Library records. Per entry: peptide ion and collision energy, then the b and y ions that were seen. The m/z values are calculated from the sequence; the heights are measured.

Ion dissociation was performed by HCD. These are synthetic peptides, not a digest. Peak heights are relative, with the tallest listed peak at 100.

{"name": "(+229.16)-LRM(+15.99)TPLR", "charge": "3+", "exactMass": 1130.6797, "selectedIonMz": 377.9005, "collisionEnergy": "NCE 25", "peaks": [[385.256, 100, "y3"], [175.119, 49, "y1"], [250.181, 35, "b2^2"], [479.291, 30, "b6^2"], [486.303, 21, "y4"], [193.132, 13, "y3^2"], [374.223, 13, "b4^2"], [323.699, 9, "b3^2"], [288.203, 7, "y2"], [343.254, 6, "b1"], [633.339, 4, "y5"], [422.749, 2, "b5^2"], [499.355, 2, "b2"]]}

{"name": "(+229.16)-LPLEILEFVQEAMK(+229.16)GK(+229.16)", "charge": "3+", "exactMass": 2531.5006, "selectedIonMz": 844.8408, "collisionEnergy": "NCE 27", "peaks": [[1095.634, 100, "y15^2"], [343.254, 59, "b1"], [1050.613, 13, "b14^2"], [433.297, 10, "y2"], [496.820, 10, "y5^2"], [748.439, 10, "y9^2"], [869.502, 9, "y11^2"], [926.044, 9, "y12^2"], [992.633, 9, "y5"], [625.371, 8, "y7^2"], [795.518, 8, "b5"], [1037.644, 8, "b7"], [1249.734, 8, "y7"], [376.276, 7, "y1"], [682.434, 7, "b4"], [921.596, 7, "y4"], [561.341, 6, "y6^2"], [674.905, 6, "y8^2"], [790.555, 6, "y3"], [1184.713, 6, "b8"], [990.566, 5, "y13^2"], [1121.675, 5, "y6"], [1283.781, 5, "b9"], [461.301, 3, "y4^2"], [908.602, 3, "b6"], [1079.123, 3, "b15^2"], [1348.802, 3, "y8"], [1495.871, 3, "y9"], [395.781, 2, "y3^2"], [1047.108, 2, "y14^2"], [1624.913, 2, "y10"]]}

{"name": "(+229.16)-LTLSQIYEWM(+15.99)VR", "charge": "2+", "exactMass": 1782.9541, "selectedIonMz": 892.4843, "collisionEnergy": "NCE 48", "peaks": [[444.302, 100, "b2"], [343.254, 99, "b1"], [175.119, 88, "y1"], [772.477, 62, "b5"], [557.386, 50, "b3"], [644.418, 44, "b4"], [274.187, 28, "y2"], [885.561, 20, "b6"], [1048.624, 4, "b7"], [1177.667, 2, "b8"]]}

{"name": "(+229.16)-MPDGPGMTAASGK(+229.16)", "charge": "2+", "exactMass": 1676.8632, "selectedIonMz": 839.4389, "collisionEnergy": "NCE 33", "peaks": [[361.211, 100, "b1"], [573.290, 91, "b3"], [1105.587, 58, "y10"], [1317.667, 41, "y12"], [659.337, 40, "y12^2"], [376.276, 30, "y1"], [520.329, 24, "y3"], [763.451, 23, "y6"], [662.403, 19, "y5"], [591.366, 17, "y4"], [433.297, 15, "y2"], [630.312, 14, "b4"], [1048.566, 10, "y9"], [553.297, 6, "y10^2"], [915.427, 6, "b7"], [951.513, 6, "y8"], [1016.474, 4, "b8"], [1220.614, 4, "y11"]]}

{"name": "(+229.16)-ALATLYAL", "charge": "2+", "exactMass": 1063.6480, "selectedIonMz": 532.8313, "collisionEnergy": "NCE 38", "peaks": [[699.460, 100, "b5"], [586.376, 94, "b4"], [132.102, 22, "y1"], [203.139, 22, "y2"], [485.328, 22, "b3"], [862.524, 16, "b6"], [414.291, 14, "b2"], [301.207, 9, "b1"]]}

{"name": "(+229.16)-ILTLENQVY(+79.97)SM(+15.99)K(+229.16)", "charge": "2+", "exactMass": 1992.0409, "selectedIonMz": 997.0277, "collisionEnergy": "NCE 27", "peaks": [[343.254, 100, "b1"], [456.338, 70, "b2"], [799.513, 58, "b5"], [557.386, 52, "b3"], [376.276, 44, "y1"], [670.470, 44, "b4"], [1194.543, 34, "y7"], [853.373, 33, "y4"], [610.343, 27, "y3"], [913.556, 27, "b6"], [1041.614, 26, "b7"], [952.441, 24, "y5"], [1140.683, 24, "b8"], [1537.717, 22, "y10"], [1650.801, 19, "y11"], [1323.585, 14, "y8"], [1436.669, 13, "y9"], [523.311, 12, "y2"], [1383.712, 12, "b9"], [825.904, 6, "y11^2"], [1080.500, 5, "y6"], [1470.744, 4, "b10"], [1617.780, 4, "b11"]]}

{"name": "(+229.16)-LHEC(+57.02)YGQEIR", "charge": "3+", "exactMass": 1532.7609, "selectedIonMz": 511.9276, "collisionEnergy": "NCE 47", "peaks": [[343.254, 100, "b1"], [480.313, 60, "b2"], [175.119, 39, "y1"], [288.203, 36, "y2"], [240.660, 28, "b2^2"], [602.326, 28, "y5"], [609.356, 17, "b3"], [305.182, 14, "b3^2"], [765.389, 12, "y6"], [385.197, 7, "b4^2"], [417.246, 5, "y3"], [545.304, 5, "y4"], [925.420, 5, "y7"], [769.386, 3, "b4"], [383.198, 2, "y6^2"], [1054.462, 2, "y8"], [495.239, 1, "b6^2"]]}